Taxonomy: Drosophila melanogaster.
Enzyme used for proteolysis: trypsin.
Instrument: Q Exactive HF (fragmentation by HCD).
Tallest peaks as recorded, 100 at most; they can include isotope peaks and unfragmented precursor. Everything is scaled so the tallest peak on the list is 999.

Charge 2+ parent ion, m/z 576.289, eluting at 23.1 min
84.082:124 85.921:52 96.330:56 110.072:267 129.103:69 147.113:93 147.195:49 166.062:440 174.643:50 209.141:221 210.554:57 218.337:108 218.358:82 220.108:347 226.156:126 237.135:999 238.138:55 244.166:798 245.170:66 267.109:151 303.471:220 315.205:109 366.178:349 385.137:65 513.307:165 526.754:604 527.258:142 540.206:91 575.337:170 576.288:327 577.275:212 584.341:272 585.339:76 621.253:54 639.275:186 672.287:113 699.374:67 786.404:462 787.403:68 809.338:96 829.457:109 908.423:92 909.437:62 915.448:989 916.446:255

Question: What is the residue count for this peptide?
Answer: Residue count: 11.

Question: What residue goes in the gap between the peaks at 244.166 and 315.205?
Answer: The step is 71.039; alanine (A) has residue mass 71.037 and matches it.

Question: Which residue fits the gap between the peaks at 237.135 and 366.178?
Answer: The spacing comes out at 129.043. That corresponds to glutamate (E), residue mass 129.043.

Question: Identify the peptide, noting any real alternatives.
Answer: VHESDAPTAPK, probability 99%

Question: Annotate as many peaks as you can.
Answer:
immonium K-NH3 84.082
immonium H 110.072
y1-H2O 129.103
y1 147.113
a2 209.141
y2-H2O 226.156
b2 237.135
b2 isotope 238.138
y2 244.166
y2 isotope 245.170
internal HE 267.109
y3 315.205
b3 366.178
y5 513.307
y10++ 526.754
y10++ isotope 527.258
precursor++ 576.288
y6 584.341
y6 isotope 585.339
b6 639.275
y7 699.374
y8 786.404
y8 isotope 787.403
b9 908.423
y9 915.448
y9 isotope 916.446

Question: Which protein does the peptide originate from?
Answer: leucine--tRNA ligase (LeuRS, Q8MRF8), residues 31 to 41 (shared; other genes: 1).